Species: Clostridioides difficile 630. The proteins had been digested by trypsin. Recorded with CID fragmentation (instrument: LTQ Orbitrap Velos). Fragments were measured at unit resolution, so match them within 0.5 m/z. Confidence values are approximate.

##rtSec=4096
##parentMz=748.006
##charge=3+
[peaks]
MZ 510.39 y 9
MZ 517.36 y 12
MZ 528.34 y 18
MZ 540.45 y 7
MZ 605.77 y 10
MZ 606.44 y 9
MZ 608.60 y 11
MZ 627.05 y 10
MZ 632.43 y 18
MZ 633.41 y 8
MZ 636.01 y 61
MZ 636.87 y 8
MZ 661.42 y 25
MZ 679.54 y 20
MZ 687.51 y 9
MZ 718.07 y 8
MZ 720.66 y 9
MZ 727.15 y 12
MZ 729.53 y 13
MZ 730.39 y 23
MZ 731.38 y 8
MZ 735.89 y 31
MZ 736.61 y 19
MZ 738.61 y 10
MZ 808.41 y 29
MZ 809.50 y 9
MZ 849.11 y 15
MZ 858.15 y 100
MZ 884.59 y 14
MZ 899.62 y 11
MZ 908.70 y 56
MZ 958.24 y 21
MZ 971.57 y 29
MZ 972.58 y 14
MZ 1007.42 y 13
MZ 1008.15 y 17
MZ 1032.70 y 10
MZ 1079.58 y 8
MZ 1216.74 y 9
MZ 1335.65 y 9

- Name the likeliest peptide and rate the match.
  VEVVTPEDYMGDVM[+15.9949]GDLNSR
Estimated confidence: 0.99

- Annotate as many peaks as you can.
    661.42 y6
  808.41 y7
  1079.58 y10
  540.45 y10^2+
  605.77 y11^2+
  687.51 y12^2+
  858.15 y15^2+
  908.70 y16^2+
  958.24 y17^2+
  1007.42 y18^2+
  528.34 b5
  1032.70 b9
  1335.65 b12
  718.07 b13^2+
  735.89 y13-18^2+
  849.11 y15-18^2+
  899.62 y16-18^2+
  510.39 b5-18

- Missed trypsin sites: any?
  Zero missed sites.

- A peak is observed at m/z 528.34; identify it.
  That peak, m/z 528.34, is b5: the first 5 residues (VEVVT), charge 1+.

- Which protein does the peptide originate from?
  Elongation factor G (fusA, Q18CF4), residues 605 to 624.

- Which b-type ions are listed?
  b5, b9, b12 and b13.